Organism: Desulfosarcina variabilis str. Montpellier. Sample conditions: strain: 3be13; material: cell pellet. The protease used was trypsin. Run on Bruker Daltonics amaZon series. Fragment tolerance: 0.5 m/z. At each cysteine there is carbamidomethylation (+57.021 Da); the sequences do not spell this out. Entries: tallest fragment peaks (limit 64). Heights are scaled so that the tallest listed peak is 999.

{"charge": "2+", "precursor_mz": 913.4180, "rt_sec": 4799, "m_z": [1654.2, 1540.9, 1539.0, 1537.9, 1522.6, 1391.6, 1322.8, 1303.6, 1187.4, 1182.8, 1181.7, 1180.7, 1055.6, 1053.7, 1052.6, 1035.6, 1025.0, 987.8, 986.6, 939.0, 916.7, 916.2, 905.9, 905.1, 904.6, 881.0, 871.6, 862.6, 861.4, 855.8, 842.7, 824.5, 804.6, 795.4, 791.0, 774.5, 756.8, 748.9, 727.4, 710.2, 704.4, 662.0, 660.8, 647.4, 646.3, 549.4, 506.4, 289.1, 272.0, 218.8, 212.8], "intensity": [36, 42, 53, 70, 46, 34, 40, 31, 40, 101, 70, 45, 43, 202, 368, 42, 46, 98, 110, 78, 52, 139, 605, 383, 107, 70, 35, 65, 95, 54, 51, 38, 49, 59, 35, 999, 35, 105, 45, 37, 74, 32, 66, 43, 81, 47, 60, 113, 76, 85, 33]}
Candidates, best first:
#1 AFISSGYNPDKPMENR	0.95
Mods: none; Theoretical neutral mass: 1824.8465 Da; Precursor mass error: -13.7 ppm; Bond coverage: 8 of 15; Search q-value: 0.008; Neutral mass: 1824.821 Da
Identified fragments:
289.1	y2+
506.4	b5+
549.4	y4+
646.3	y5+
647.4	y5+ isotope
660.8	y11++
704.4	y12++
774.5	y6+
804.6	y14++
871.6	y7-H2O+
904.6	prec-H2O++
986.6	y8+
1035.6	b10-NH3+
1052.6	b10+
1053.7	b10+ isotope
1180.7	b11+
1303.6	y11-NH3+
1391.6	b13-NH3+
1537.9	b14+
1539.0	b14+ isotope